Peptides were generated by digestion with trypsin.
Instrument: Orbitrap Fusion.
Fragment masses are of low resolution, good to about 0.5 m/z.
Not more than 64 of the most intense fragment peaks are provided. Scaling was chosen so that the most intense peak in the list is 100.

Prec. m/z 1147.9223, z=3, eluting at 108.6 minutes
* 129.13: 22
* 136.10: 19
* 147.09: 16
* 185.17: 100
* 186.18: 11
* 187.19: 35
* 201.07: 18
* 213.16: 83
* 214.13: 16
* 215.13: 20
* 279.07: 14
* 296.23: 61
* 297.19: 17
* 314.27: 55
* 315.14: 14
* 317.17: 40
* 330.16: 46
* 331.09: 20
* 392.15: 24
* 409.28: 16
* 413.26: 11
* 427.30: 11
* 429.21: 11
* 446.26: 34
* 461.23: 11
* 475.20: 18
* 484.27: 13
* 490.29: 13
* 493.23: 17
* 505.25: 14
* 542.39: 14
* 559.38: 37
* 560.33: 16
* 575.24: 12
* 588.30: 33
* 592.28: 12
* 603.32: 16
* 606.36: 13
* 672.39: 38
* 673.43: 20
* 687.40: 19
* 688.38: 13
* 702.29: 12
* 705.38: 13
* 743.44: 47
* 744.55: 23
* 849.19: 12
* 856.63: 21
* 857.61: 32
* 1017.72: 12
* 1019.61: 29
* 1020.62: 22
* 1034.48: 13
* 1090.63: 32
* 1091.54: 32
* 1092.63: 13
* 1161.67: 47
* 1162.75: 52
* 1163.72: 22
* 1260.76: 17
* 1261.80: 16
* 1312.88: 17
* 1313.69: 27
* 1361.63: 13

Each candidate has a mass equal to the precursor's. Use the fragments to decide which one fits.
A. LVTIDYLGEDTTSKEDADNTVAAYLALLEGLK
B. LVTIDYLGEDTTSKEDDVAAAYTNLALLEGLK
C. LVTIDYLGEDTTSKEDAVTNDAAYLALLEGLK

(A)
Matches (b and y ions) = 21 for A, 16 for B and 18 for C.

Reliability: almost certain
Peak labels: y1 147.09, y3 317.17, y4 446.26, y5 559.38, y6 672.39, y7 743.44, y8 856.63, y9 1019.61, y10 1090.63, y11 1161.67, y12 1260.76, y19^2 1017.72, y25^2 1312.88, b2 213.16, b3 314.27, b4 427.30, b5 542.39, b6 705.38, b20^2 1091.54, y1-18 129.13, b3-18 296.23, b4-18 409.28, b6-18 687.40, a2 185.17, imm Y 136.10, y5 isotope 560.33, y6 isotope 673.43, y7 isotope 744.55, y9 isotope 1020.62, y12 isotope 1261.80